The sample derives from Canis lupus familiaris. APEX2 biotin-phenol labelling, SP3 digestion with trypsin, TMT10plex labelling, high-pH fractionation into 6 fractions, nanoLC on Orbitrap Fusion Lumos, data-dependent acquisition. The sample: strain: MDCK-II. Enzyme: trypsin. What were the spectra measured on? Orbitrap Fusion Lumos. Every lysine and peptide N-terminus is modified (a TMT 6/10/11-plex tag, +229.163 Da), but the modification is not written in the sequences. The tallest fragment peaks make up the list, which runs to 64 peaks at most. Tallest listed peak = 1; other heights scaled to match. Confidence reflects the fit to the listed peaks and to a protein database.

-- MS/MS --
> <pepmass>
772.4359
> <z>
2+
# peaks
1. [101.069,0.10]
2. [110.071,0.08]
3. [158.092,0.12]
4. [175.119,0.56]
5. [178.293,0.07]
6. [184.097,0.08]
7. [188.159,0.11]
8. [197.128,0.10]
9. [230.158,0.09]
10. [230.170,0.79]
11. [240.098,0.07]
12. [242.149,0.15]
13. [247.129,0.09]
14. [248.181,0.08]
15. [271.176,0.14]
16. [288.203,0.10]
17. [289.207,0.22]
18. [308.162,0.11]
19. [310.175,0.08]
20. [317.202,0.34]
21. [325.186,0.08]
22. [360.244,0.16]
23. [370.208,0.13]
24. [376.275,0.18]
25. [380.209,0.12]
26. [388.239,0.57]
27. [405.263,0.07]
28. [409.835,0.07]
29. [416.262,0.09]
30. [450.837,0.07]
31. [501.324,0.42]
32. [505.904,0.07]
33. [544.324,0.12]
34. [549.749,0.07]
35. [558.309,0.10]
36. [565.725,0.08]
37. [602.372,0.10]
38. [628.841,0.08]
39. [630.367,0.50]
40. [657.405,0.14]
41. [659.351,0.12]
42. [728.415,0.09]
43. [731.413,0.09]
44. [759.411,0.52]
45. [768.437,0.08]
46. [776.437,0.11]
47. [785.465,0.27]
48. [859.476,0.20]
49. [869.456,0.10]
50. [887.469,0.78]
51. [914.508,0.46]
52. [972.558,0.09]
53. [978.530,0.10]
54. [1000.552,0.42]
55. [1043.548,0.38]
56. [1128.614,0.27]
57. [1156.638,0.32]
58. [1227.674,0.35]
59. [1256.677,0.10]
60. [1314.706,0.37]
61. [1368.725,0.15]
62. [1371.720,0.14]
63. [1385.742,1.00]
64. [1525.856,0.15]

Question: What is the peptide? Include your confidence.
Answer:
- SALEEQLQQIR (99%)

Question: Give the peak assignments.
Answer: y_1-NH3 (158.092), y_1 (175.119), intact tag (230.170), internal QL (242.149), y_2-NH3 (271.176), y_2 (288.203), a_1 (289.207), b_1 (317.202), a_2 (360.244), internal QLQ (370.208), b_2 (388.239), y_3 (416.262), b_3 (501.324), y_4 (544.324), a_4 (602.372), b_4 (630.367), y_5 (657.405), a_5 (731.413), b_5 (759.411), y_6-NH3 (768.437), y_6 (785.465), a_6 (859.476), b_6-H2O (869.456), b_6 (887.469), y_7 (914.508), a_7 (972.558), b_7 (1000.552), y_8 (1043.548), b_8 (1128.614), y_9 (1156.638), y_10 (1227.674), b_9 (1256.677)

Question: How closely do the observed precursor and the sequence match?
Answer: The error is +0.3 ppm, given a calculated m/z of 772.4357.

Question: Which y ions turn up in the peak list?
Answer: y1, y2, y3, y4, y5, y6, y7, y8, y9 and y10.